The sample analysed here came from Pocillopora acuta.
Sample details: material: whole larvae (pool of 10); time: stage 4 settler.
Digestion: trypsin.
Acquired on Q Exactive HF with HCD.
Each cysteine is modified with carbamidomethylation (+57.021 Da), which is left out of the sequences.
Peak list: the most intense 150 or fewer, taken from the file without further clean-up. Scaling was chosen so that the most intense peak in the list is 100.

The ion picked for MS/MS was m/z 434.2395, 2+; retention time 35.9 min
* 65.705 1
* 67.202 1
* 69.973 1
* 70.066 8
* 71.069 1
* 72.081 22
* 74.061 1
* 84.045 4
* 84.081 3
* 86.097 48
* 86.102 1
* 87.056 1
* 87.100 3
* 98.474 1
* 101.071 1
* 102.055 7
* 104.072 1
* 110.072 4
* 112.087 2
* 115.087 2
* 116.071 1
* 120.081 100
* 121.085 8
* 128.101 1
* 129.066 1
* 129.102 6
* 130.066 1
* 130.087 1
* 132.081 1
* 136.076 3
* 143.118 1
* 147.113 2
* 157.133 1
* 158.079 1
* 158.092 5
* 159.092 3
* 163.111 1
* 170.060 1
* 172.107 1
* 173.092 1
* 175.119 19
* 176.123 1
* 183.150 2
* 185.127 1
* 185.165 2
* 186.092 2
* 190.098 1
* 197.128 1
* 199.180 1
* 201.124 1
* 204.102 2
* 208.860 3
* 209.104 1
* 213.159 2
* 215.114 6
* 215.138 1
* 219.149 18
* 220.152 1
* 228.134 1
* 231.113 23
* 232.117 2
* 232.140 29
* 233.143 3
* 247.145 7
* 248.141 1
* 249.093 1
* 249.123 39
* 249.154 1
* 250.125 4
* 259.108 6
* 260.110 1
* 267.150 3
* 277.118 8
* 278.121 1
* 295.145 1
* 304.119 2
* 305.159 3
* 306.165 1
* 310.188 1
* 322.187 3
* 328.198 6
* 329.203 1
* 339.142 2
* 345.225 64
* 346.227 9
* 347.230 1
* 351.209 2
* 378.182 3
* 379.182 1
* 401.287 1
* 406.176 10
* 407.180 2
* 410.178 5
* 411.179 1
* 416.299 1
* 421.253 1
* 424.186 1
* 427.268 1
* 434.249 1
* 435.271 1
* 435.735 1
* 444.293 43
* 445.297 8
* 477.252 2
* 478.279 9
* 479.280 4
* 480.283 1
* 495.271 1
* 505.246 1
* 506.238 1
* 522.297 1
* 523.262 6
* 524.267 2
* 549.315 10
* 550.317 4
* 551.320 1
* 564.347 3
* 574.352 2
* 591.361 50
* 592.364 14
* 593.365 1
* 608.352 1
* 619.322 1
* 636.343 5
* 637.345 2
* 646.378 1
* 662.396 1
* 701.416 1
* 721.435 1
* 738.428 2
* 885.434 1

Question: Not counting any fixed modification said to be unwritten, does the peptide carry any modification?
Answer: No reportable modification.

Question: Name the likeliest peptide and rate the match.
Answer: EFFVLGR
Estimated confidence: 0.99
Could also be: nothing close

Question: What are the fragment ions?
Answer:
imm V 72.081
imm E-H2O 84.045
imm L/I 86.097
imm L/I M+1 87.100
a1 102.055
imm R-NH3 112.087
imm F 120.081
imm F M+1 121.085
y1-NH3 158.092
y1 175.119
y1 M+1 176.123
internal VL-CO 185.165
internal VL 213.159
y2-NH3 215.114
internal FV-CO 219.149
internal FV-CO M+1 220.152
y2 232.140
y2 M+1 233.143
internal FV 247.145
a2 249.123
a2 M+1 250.125
b2-H2O 259.108
b2-H2O M+1 260.110
internal FF-CO 267.150
b2 277.118
b2 M+1 278.121
internal FF 295.145
y3-NH3 328.198
y3-NH3 M+1 329.203
y3 345.225
y3 M+1 346.227
y3 M+2 347.230
b3-H2O 406.176
b3-H2O M+1 407.180
b3 424.186
y4-NH3 427.268
y4 444.293
y4 M+1 445.297
b4-H2O 505.246
y5 591.361
y5 M+1 592.364
y5 M+2 593.365
b5 636.343
b5 M+1 637.345
y6 738.428

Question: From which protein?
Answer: Uncharacterized protein (PMEA_00019196, A0AAU9X8E0, Pocillopora meandrina), residues 40 to 46.